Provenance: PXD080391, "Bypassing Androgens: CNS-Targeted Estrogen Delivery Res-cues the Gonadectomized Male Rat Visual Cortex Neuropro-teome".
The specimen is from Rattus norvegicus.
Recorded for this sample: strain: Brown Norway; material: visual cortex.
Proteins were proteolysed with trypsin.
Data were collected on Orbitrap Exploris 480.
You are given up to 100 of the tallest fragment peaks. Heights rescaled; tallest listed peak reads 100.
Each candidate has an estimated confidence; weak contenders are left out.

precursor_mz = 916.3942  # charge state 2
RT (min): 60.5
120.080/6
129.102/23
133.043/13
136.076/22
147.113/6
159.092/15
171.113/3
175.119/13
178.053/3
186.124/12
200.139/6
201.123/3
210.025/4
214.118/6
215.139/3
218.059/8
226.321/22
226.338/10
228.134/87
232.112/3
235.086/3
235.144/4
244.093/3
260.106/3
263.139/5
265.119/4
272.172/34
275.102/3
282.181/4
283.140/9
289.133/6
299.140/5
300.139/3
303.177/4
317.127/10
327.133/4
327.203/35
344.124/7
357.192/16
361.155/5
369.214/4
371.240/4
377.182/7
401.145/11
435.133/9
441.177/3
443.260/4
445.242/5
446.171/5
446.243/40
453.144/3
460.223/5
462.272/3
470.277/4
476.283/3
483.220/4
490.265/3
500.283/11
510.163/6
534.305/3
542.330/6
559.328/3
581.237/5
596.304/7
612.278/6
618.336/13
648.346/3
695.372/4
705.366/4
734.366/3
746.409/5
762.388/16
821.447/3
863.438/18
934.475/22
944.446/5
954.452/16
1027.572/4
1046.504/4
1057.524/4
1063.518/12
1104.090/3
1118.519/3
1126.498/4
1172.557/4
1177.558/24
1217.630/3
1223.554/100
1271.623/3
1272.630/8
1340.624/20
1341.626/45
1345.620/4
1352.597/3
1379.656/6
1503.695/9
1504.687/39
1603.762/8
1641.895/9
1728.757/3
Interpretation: EYC(cam)GVPGDGYEELTRS
Certainty: 90%
Alternative assignments: none
Modifications: carbamidomethylation on C3; Molecular formula: C77H114N20O30S; Matched intensity: 19%; Bonds covered: 7 of 15; Protein match: Protein AMBP (Ambp, Q64240); Residues: 334-349; Order taken from the database: E1-C3, G7-D8, G9-Y10, L13-S16
Fragment annotation: 133.043 = immonium C(cam); 136.076 = immonium Y; 265.119 = a2; 275.102 = b2-H2O; 435.133 = b3-H2O; 453.144 = b3; 476.283 = y4; 510.163 = b4; 612.278 = y11++; 734.366 = y6; 954.452 = y8; 1126.498 = y10; 1223.554 = y11; 1379.656 = y13
Further peaks fit a co-eluting peptide: INVYYNEATGGNYVPR [z=2] - 175.119 = y1; 228.134 = b2; 272.172 = y2; 327.203 = b3; 371.240 = y3; 490.265 = b4; 534.305 = y4; 648.346 = y5; 705.366 = y6; 762.388 = y7; 863.438 = y8; 934.475 = y9; 1063.518 = y10; 1177.558 = y11; 1340.624 = y12